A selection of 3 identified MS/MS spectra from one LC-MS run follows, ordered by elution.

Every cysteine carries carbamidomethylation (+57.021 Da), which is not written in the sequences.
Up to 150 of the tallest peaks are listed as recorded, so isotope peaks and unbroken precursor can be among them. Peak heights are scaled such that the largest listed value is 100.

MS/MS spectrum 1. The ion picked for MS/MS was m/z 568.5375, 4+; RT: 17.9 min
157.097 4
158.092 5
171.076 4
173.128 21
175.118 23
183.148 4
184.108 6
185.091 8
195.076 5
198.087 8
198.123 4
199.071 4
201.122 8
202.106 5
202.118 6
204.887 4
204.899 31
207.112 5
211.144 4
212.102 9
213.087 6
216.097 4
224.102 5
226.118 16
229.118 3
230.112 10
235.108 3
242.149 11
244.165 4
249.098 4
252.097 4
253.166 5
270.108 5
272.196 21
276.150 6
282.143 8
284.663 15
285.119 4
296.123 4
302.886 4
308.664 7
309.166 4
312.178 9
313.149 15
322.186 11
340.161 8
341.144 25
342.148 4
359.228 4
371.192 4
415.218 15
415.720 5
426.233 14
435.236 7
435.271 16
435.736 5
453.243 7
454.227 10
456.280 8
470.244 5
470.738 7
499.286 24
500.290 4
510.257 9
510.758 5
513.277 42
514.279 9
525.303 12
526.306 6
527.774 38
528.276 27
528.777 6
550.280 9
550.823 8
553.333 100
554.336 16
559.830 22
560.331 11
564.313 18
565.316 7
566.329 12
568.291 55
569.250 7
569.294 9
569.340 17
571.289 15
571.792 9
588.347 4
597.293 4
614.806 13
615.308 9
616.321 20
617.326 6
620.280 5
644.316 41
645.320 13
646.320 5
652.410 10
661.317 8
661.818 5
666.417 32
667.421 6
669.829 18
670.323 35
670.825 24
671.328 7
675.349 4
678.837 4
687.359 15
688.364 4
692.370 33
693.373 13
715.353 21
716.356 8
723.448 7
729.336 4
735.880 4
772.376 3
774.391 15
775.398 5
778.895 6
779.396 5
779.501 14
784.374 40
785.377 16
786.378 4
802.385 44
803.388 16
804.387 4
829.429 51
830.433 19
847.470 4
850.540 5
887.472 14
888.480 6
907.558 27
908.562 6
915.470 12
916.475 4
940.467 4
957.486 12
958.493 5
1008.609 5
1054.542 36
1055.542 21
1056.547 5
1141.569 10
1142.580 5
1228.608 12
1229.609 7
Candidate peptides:
#1 IRENMASLQSSPQHQELFR, 0.99
Bond coverage: 15 of 18 | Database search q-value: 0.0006 | Observed mass: 2270.121 Da
Fragment annotation:
y1 +R: 175.118
y2 +F: 322.186
y3 +L: 435.271
y4 +E: 564.313
y5 +Q: 692.370
y6 +H: 829.429
y6(2+): 415.218
y7 +Q: 957.486
y8 +P: 1054.542
y8(2+): 527.774
y9 +S: 1141.569
y9(2+): 571.289
y10 +S: 1228.608
y10(2+): 614.806
y11(2+) +Q: 678.837
y13(2+) +SL: 778.895
b4: 513.277
b5 +M: 644.316
b6 +A: 715.353
b7 +S: 802.385
b8 +L: 915.470
y1-NH3: 158.092
y5-NH3: 675.349
y7-NH3: 940.467
y7-H2O(2+): 470.244
y7-NH3(2+): 470.738
y11-H2O(2+): 669.829
y11-NH3(2+): 670.323
b2-NH3: 253.166
b7-H2O: 784.374
a5: 616.321
a6: 687.359
a7: 774.391
a8: 887.472
int(SP-CO): 157.097
int(SL-CO): 173.128
int(SP): 185.091
int(QS-H2O): 198.087
int(PQ-CO): 198.123
int(SL): 201.122
int(QS): 216.097
int(PQ): 226.118
int(LQ): 242.149
int(SPQ): 313.149
int(QEL): 371.192
int(PQHQE): 620.280
y6(2+) iso1: 415.720
b4 iso1: 514.279
y8(2+) iso1: 528.276
y8(2+) iso2: 528.777
y4 iso1: 565.316
y9(2+) iso1: 571.792
y10(2+) iso1: 615.308
a5 iso1: 617.326
b5 iso1: 645.320
b5 iso2: 646.320
y11-NH3(2+) iso1: 670.825
y11-NH3(2+) iso2: 671.328
a6 iso1: 688.364
y5 iso1: 693.373
b6 iso1: 716.356
a7 iso1: 775.398
y13(2+) iso1: 779.396
b7-H2O iso1: 785.377
b7-H2O iso2: 786.378
b7 iso1: 803.388
b7 iso2: 804.387
y6 iso1: 830.433
a8 iso1: 888.480
b8 iso1: 916.475
y7 iso1: 958.493
y8 iso1: 1055.542
y8 iso2: 1056.547
y9 iso1: 1142.580
y10 iso1: 1229.609

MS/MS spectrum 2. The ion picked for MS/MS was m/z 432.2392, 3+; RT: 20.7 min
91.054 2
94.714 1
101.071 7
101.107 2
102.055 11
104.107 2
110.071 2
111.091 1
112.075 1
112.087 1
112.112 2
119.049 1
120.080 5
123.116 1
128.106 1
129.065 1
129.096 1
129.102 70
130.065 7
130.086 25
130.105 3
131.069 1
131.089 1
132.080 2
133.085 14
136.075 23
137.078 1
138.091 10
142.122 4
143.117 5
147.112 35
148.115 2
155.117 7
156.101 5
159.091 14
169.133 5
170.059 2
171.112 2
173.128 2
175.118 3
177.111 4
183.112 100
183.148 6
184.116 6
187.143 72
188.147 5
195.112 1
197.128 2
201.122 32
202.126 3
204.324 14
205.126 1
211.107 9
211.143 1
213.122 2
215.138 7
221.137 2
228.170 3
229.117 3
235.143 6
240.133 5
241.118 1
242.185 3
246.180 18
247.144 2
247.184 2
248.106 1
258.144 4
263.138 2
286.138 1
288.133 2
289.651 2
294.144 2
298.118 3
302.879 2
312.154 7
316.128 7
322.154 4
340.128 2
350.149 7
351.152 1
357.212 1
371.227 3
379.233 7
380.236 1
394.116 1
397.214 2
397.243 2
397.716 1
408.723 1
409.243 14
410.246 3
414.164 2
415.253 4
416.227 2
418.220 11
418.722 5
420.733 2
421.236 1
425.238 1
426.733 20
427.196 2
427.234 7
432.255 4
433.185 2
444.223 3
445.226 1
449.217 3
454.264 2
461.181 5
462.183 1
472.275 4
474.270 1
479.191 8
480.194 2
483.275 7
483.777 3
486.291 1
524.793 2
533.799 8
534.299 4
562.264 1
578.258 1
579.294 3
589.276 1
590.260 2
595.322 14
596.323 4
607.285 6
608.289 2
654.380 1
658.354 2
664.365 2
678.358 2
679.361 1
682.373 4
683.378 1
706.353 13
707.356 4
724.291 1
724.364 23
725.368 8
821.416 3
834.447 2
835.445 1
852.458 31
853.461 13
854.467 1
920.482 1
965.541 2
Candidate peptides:
#1 EVTIKEWYVK, 0.99
Bond coverage: 8 of 9 | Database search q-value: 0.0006 | Observed mass: 1293.696 Da
Fragment annotation:
y1 +K: 147.112
y2 +V: 246.180
y3 +Y: 409.243
y3(2+): 205.126
y4 +W: 595.322
y5 +E: 724.364
y6 +K: 852.458
y6(2+): 426.733
y7 +I: 965.541
y7(2+): 483.275
y8(2+) +T: 533.799
b2 +EV: 229.117
y1-H2O: 129.102
y1-NH3: 130.086
y2-H2O: 228.170
y4-NH3(2+): 289.651
y5-H2O: 706.353
y6-H2O: 834.447
y6-NH3(2+): 418.220
y7-H2O(2+): 474.270
y8-H2O(2+): 524.793
b2-H2O: 211.107
b3-H2O: 312.154
b4-H2O: 425.238
b6-H2O: 682.373
a1: 102.055
a2: 201.122
int(IKE): 371.227
int(KEW): 444.223
int(WYV): 449.217
int(EWY-H2O): 461.181
int(TIKE): 472.275
int(EWY): 479.191
int(EWYV): 578.258
int(KEWY): 607.285
imm K: 101.107
imm Y: 136.075
imm W: 159.091
y1-H2O iso1: 130.105
y1-NH3 iso1: 131.089
imm Y iso1: 137.078
y1 iso1: 148.115
a2 iso1: 202.126
y2 iso1: 247.184
y3 iso1: 410.246
y6-NH3(2+) iso1: 418.722
y6(2+) iso1: 427.234
int(KEW) iso1: 445.226
int(EWY-H2O) iso1: 462.183
int(EWY) iso1: 480.194
y7(2+) iso1: 483.777
y8(2+) iso1: 534.299
y4 iso1: 596.323
int(KEWY) iso1: 608.289
b6-H2O iso1: 683.378
y5-H2O iso1: 707.356
y5 iso1: 725.368
y6-H2O iso1: 835.445
y6 iso1: 853.461
y6 iso2: 854.467

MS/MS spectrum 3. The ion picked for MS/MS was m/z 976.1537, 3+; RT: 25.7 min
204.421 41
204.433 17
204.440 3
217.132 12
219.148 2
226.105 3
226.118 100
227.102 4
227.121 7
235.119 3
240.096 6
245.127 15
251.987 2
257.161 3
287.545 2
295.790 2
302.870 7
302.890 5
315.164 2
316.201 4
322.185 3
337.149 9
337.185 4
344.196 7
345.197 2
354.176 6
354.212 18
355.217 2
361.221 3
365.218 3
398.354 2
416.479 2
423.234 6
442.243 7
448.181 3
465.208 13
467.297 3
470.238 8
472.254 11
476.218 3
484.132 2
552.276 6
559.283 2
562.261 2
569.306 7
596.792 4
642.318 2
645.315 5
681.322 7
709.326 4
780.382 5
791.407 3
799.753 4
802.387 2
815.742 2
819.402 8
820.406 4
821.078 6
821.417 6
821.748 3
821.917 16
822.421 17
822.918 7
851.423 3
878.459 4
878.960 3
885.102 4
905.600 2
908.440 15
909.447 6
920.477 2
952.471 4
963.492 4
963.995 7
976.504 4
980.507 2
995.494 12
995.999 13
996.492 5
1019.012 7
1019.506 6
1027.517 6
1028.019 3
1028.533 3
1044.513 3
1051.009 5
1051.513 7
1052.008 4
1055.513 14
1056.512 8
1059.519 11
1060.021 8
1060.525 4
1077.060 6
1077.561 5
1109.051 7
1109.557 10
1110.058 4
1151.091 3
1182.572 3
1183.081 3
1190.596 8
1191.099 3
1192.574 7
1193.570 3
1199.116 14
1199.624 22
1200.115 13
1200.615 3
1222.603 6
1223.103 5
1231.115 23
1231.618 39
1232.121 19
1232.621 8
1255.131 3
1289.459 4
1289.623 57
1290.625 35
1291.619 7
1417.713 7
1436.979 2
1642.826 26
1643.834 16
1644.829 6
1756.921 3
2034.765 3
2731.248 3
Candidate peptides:
#1 QQPQPFVQSMLPQKPHFGAVEETFR, 0.99
Bond coverage: 14 of 24 | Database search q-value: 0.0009 | Observed mass: 2925.439 Da
Fragment annotation:
y2 +FR: 322.185
y3 +T: 423.234
y4 +E: 552.276
y5 +E: 681.322
y6 +V: 780.382
y7 +A: 851.423
y8 +G: 908.440
y9 +F: 1055.513
y10 +H: 1192.574
y10(2+): 596.792
y11 +P: 1289.623
y11(2+): 645.315
y12 +K: 1417.713
y14 +PQ: 1642.826
y14(2+): 821.917
y15(2+) +L: 878.459
b3 +QQP: 354.176
b2-NH3: 240.096
b3-NH3: 337.149
b4-NH3: 465.208
b5-NH3: 562.261
b6-NH3: 709.326
int(VQS): 315.164
int(PFV): 344.196
int(PQK): 354.212
int(LPQK): 467.297
int(PQPF): 470.238
int(QPFV): 472.254
int(PFVQS): 559.283
int(PQPFV): 569.306
int(PFV) iso1: 345.197
int(PQK) iso1: 355.217
y14(2+) iso1: 822.421
y14(2+) iso2: 822.918
y15(2+) iso1: 878.960
y8 iso1: 909.447
y9 iso1: 1056.512
y10 iso1: 1193.570
y11 iso1: 1290.625
y11 iso2: 1291.619
y14 iso1: 1643.834
y14 iso2: 1644.829

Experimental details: The sample was taken from Mus musculus. The sample: treatment: anti-DBT antibody pull-down. For digestion, trypsin was used. The fragmentation method was HCD, and the measurements were made on Q Exactive.